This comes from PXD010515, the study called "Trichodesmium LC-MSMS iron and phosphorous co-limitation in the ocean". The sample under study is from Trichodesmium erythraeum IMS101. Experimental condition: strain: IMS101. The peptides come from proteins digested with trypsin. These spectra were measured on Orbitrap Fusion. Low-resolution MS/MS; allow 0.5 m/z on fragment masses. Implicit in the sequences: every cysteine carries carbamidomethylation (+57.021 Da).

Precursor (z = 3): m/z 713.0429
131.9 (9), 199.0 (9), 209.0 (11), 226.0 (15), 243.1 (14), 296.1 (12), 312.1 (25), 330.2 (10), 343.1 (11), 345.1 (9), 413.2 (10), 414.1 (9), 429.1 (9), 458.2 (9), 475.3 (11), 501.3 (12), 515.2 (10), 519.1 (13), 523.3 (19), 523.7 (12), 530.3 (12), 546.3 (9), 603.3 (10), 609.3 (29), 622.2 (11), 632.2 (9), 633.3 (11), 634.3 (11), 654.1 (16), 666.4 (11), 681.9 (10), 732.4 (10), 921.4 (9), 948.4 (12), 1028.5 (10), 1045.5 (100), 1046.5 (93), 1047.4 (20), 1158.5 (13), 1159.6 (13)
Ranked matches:
  NQSISSFGSAIPSEVSTGLKK (90%)
Modified residues: none | Chemical formula: C92H153N25O33 | Mass error: +0.3 ppm | Explained intensity: 41% | Cleavages seen: 9 of 20 | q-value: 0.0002 | Protein: Uncharacterized protein (Tery_4120, Q10X96) | Residues: 930-950 | Protein's organism: Trichodesmium erythraeum | Precursor neutral mass: 2136.107 Da
Labelled peaks:
546.3	y5
633.3	y6 +S
732.4	y7 +V
948.4	y9 +SE
1045.5	y10 +P
523.3	y10++
1158.5	y11 +I
603.3	y18+++
243.1	b2 +NQ
330.2	b3 +S
530.3	b5 +IS
1028.5	y10-NH3
226.0	b2-NH3
312.1	b3-H2O